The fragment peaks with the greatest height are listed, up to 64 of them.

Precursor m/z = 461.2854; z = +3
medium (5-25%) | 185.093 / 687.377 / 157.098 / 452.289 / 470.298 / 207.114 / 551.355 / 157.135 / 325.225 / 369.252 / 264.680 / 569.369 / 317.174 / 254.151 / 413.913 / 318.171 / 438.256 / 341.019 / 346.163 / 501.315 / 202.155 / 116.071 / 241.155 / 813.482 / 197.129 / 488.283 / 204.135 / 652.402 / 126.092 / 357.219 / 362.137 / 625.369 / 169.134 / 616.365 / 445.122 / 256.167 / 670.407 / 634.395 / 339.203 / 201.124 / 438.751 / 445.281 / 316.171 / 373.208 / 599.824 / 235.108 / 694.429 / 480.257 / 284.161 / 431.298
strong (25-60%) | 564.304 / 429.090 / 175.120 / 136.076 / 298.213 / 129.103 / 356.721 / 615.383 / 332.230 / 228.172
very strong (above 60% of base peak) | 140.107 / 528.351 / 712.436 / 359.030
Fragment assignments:
y2 +GK	204.135
y3 +K	332.230
y4 +V	431.298
y5 +P	528.351
y5++	264.680
y6 +S	615.383
y7 +P	712.436
y7++	356.721
y8 +T	813.482
b2 +LK[Propionyl]	298.213
b3 +A	369.252
b4 +T	470.298
b5 +V	569.369
y1-H2O	129.103
y5-NH3++	256.167
y7-H2O	694.429
b4-H2O	452.289
b5-H2O	551.355
b6-H2O	652.402
int SPV	284.161
int PVK	325.225
int ATVT	373.208
Possible identities: {"LK[Propionyl]ATVTPSPVKGK": "weak, 60%", "another sequence or form": "weak, 40%"}
Precursor neutral mass: 1380.834 Da

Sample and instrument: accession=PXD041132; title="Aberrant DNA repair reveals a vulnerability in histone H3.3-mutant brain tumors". Sample: Homo sapiens. Sample details: strain: U2OS; material: cells (histone gel bands from total extract). Proteins were subjected to digestion with trypsin. Tandem mass spectra were obtained on Q Exactive HF by means of HCD fragmentation.